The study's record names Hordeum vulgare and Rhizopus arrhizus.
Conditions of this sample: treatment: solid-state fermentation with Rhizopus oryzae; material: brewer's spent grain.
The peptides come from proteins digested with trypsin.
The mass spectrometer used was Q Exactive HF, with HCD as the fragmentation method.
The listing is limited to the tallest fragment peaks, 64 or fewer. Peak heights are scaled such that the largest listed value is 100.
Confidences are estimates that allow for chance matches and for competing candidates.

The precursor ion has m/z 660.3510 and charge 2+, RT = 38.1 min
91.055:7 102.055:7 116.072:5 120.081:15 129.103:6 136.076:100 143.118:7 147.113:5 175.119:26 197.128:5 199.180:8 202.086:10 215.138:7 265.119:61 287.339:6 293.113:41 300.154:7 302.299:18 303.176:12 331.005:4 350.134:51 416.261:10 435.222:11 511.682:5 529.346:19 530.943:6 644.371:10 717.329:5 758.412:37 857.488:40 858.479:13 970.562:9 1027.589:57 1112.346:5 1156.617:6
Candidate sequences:
1) YEGLVNDLIQR | almost certain, 99%
Mods: none | Theoretical neutral mass: 1318.6881 Da | Precursor error: -0.5 ppm | Share of listed intensity explained: 77% | Source protein: Iron-sulfur cluster biogenesis chaperone, mitochondrial (G6F51_012406, A0A9P6XWR1) | Protein positions: 333-343 | Organism: Rhizopus oryzae | Measured neutral mass: 1318.687 Da | Residues whose order the peaks leave open: none
Marked peaks:
91.055 7 none
102.055 7 imm E
116.072 5 none
120.081 15 none
129.103 6 none
136.076 100 imm Y
143.118 7 none
147.113 5 none
175.119 26 y1+
197.128 5 none
199.180 8 none
202.086 10 none
215.138 7 none
265.119 61 a2+
287.339 6 none
293.113 41 b2+
300.154 7 internal EGL
302.299 18 none
303.176 12 y2+
331.005 4 none
350.134 51 b3+
416.261 10 y3+
435.222 11 none
511.682 5 none
529.346 19 y4+
530.943 6 none
644.371 10 y5+
717.329 5 none
758.412 37 y6+
857.488 40 y7+
858.479 13 none
970.562 9 y8+
1027.589 57 y9+
1112.346 5 none
1156.617 6 y10+